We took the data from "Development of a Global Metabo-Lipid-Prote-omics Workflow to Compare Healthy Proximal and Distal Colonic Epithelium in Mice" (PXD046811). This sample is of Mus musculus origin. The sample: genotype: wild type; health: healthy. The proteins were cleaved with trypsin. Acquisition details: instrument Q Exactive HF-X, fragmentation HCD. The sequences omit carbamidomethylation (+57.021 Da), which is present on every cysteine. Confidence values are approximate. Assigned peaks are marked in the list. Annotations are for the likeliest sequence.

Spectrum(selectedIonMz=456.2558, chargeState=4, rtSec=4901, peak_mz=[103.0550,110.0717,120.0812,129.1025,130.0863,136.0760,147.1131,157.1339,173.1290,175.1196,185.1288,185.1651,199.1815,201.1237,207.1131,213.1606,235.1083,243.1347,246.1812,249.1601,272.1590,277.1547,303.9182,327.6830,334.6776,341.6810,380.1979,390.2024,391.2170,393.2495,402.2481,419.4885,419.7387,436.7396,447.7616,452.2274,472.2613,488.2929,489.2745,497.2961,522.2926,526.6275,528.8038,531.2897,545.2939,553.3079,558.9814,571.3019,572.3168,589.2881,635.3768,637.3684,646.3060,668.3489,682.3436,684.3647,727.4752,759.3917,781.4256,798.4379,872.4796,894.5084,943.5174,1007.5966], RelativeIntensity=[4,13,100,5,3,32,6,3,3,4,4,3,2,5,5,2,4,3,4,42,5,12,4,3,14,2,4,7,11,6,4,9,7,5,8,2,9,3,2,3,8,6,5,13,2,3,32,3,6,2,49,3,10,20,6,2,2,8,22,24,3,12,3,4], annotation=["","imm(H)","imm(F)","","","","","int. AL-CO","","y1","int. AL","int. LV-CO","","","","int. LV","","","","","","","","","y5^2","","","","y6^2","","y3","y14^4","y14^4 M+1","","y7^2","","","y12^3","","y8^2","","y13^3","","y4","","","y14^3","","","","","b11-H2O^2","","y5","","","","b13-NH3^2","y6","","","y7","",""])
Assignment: FPDREALVILHENIR
Estimated confidence: high
Mods: none | Formula: C82H132N24O23 | Protein: Medium-chain acyl-CoA ligase ACSF2, mitochondrial (Acsf2, Q8VCW8) | Position in protein: 85-99 | Species: Mus musculus